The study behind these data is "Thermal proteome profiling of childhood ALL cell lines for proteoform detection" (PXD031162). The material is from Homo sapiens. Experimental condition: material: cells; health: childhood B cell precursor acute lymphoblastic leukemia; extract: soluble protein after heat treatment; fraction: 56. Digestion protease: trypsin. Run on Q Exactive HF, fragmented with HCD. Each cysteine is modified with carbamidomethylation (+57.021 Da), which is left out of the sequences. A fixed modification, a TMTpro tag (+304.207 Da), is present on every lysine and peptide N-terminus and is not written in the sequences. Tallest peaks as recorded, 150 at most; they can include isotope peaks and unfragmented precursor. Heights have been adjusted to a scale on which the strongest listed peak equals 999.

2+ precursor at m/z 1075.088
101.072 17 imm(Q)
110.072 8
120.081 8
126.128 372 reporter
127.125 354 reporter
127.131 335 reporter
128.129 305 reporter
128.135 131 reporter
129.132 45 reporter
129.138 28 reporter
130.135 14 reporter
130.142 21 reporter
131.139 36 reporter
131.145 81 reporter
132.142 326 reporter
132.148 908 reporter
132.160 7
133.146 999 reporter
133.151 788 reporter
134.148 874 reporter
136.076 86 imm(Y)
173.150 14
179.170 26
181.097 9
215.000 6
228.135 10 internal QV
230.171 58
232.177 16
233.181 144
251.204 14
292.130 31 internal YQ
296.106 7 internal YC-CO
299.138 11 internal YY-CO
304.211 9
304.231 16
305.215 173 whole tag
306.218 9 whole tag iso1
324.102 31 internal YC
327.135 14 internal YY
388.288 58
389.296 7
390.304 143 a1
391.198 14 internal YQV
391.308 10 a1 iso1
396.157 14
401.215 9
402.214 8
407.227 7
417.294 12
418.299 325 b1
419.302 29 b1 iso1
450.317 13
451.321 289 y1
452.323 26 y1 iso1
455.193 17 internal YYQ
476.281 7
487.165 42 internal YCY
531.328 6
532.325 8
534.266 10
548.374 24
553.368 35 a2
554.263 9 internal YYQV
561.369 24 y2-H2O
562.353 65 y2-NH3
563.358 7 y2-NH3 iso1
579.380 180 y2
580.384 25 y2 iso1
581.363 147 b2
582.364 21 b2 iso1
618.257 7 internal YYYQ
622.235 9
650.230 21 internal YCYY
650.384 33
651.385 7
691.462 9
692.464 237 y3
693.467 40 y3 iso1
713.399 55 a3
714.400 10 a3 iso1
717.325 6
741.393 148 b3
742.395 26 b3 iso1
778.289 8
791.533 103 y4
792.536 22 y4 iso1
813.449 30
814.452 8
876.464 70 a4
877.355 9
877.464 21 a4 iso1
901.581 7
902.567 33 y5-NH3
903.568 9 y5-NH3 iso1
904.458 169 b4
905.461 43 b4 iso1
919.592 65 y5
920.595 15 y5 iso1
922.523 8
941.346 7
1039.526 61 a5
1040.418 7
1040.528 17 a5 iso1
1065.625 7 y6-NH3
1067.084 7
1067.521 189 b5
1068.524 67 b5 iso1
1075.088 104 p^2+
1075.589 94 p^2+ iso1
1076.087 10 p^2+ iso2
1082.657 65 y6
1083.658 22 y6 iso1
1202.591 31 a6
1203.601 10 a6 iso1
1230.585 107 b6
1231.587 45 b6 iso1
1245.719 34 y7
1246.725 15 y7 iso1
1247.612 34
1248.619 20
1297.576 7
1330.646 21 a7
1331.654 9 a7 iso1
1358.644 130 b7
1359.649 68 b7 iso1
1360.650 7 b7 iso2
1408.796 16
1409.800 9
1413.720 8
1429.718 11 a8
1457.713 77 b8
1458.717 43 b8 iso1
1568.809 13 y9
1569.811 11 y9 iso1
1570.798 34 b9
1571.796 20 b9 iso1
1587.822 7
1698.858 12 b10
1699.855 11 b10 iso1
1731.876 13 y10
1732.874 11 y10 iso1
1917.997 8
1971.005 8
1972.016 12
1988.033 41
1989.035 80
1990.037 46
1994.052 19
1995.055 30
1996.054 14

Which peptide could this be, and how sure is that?
#1 LYCYYYQVLQK [99%]

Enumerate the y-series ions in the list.
y1, y2, y3, y4, y5, y6, y7, y9 and y10.

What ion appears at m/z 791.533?
The ion at m/z 791.533 is y4, corresponding to the last 4 residues (VLQK), charge 1+.

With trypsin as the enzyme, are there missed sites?
No missed sites.

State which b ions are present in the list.
b1, b2, b3, b4, b5, b6, b7, b8, b9 and b10.